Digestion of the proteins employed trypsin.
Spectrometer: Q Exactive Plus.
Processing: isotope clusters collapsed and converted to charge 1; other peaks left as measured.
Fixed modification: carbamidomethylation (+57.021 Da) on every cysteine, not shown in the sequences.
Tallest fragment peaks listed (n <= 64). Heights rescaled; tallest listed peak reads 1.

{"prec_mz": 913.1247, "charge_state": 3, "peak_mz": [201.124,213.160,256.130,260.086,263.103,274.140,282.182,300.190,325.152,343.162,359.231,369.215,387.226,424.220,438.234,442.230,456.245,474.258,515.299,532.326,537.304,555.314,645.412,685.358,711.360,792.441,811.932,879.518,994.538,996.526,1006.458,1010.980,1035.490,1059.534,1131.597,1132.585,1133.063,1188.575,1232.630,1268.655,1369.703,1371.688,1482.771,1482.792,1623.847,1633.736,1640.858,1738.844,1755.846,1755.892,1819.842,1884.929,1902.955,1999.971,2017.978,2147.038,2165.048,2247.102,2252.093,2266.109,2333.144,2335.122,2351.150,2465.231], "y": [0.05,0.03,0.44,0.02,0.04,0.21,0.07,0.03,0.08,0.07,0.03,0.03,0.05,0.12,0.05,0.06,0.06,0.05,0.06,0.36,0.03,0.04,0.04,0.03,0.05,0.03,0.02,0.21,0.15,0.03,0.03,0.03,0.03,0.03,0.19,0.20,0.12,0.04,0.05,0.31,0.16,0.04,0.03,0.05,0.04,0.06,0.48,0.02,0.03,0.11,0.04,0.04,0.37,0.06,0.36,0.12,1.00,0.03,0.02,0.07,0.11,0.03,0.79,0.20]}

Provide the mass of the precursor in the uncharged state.
By the relation M = (m/z − 1.00728) × 3, M is 2736.352 Da.

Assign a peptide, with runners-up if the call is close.
SSVLSVFDFDGTLTHHDSFIPFLR 0.99

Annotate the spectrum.
y18: 2165.048
y20: 2351.150
y14: 1640.858
b3-H2O: 256.130
y16: 1902.955
y4: 532.326
y17: 2017.978
y10: 1268.655
b3: 274.140
y7: 879.518
y9: 1131.597
y11: 1369.703
y8: 994.538
y18-H2O: 2147.038
y15: 1755.892
y20-H2O: 2333.144
int(SVL-H2O): 282.182
b5-H2O: 456.245
y17-H2O: 1999.971
y4-NH3: 515.299
y21^2: 1232.630
b4: 387.226
b5: 474.258
y12: 1482.792
int(LS): 201.124
int(FD): 263.103
y14-NH3: 1623.847
y16-H2O: 1884.929
b6-H2O: 555.314
y5: 645.412
int(SVL): 300.190
y11^2: 685.358
b4-H2O: 369.215
y19-NH3: 2247.102
int(VL): 213.160
a4: 359.231
y15-NH3: 1738.844
y14-H2O^2: 811.932

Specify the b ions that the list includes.
b3, b4 and b5.